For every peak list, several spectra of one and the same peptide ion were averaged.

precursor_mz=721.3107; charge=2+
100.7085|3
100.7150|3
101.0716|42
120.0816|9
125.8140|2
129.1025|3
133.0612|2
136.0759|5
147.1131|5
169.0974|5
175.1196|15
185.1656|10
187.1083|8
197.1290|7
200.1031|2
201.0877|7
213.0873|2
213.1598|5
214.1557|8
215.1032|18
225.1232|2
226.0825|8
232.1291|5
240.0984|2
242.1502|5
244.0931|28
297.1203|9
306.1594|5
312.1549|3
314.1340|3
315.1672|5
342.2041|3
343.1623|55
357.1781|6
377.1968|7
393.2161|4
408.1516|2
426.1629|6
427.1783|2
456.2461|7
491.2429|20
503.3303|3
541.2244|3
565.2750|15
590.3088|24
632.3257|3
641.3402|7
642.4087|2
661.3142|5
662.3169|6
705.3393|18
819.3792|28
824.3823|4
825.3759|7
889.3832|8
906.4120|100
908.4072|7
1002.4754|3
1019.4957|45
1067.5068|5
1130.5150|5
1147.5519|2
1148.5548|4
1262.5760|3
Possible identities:
1) VDQLS[Phospho]NDVNAMR (confidence 99%)
Modified residues: phosphorylation on S5
Calculated monoisotopic mass: 1440.6068 Da
Intensity explained: 42%
Cleavages seen: 10 of 11
Species: Escherichia coli
Stretches of unproven order: V1-D2
Explained peaks:
100.7085|3 "none"
100.7150|3 "none"
101.0716|42 "Imm-Q"
120.0816|9 "none"
125.8140|2 "none"
129.1025|3 "none"
133.0612|2 "none"
136.0759|5 "none"
147.1131|5 "none"
169.0974|5 "none"
175.1196|15 "y1"
185.1656|10 "none"
187.1083|8 "a2"
197.1290|7 "none"
200.1031|2 "none"
201.0877|7 "none"
213.0873|2 "none"
213.1598|5 "none"
214.1557|8 "none"
215.1032|18 "b2"
225.1232|2 "none"
226.0825|8 "none"
232.1291|5 "none"
240.0984|2 "none"
242.1502|5 "none"
244.0931|28 "none"
297.1203|9 "none"
306.1594|5 "y2"
312.1549|3 "none"
314.1340|3 "none"
315.1672|5 "a3"
342.2041|3 "none"
343.1623|55 "b3"
357.1781|6 "int(DQL)"
377.1968|7 "y3"
393.2161|4 "none"
408.1516|2 "none"
426.1629|6 "none"
427.1783|2 "none"
456.2461|7 "b4"
491.2429|20 "y4"
503.3303|3 "none"
541.2244|3 "y9-H2O++"
565.2750|15 "y10-H3PO4++"
590.3088|24 "y5"
632.3257|3 "none"
641.3402|7 "none"
642.4087|2 "none"
661.3142|5 "none"
662.3169|6 "none"
705.3393|18 "y6"
819.3792|28 "y7"
824.3823|4 "none"
825.3759|7 "none"
889.3832|8 "none"
906.4120|100 "none"
908.4072|7 "none"
1002.4754|3 "none"
1019.4957|45 "none"
1067.5068|5 "none"
1130.5150|5 "none"
1147.5519|2 "none"
1148.5548|4 "none"
1262.5760|3 "none"

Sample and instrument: Sample from Escherichia coli. Acquired with HCD fragmentation.